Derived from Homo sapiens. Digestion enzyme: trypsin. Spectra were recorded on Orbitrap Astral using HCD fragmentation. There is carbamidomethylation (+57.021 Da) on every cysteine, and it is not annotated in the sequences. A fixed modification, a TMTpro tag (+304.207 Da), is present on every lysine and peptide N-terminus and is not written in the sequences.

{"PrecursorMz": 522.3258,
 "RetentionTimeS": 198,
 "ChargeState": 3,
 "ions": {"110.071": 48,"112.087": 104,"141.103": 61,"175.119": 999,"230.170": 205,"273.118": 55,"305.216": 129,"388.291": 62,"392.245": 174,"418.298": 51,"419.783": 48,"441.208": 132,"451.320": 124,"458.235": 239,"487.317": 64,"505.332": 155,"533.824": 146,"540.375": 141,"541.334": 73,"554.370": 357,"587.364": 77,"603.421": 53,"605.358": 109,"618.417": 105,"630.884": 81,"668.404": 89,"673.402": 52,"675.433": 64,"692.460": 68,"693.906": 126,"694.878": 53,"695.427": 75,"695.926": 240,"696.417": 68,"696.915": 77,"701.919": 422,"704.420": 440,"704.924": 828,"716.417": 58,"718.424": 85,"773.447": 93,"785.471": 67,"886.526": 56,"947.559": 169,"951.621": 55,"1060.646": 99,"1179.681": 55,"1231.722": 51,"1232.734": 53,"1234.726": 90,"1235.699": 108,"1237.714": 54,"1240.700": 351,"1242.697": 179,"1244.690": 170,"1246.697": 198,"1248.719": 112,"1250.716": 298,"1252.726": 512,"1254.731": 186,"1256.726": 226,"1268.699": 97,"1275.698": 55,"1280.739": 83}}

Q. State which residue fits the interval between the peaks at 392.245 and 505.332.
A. The distance between the peaks is 113.087, which fits the residue mass of leucine or isoleucine (L/I), 113.084.

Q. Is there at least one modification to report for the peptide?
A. No, none to report.

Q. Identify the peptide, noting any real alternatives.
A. SILGKPADR (0.99)

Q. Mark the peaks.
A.
y1: 175.12
y4: 458.24
y6: 947.56
y7: 1060.65
y8++: 587.36
b1: 392.25
b2: 505.33
b3: 618.42
b4: 675.43
b5++: 554.37
b8++: 695.93
y2-NH3: 273.12
y4-NH3: 441.21
b2-H2O: 487.32
R-NH3 immonium: 112.09
intact tag: 305.22

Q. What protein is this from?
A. D-dopachrome decarboxylase (DDT, P30046), residues 29 to 37 (shared; other genes: 1).

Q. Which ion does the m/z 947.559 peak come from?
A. The peak at m/z 947.559 belongs to y6, i.e. the last 6 residues (GKPADR), charge 1+.

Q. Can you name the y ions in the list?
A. y1, y4, y6, y7 and y8.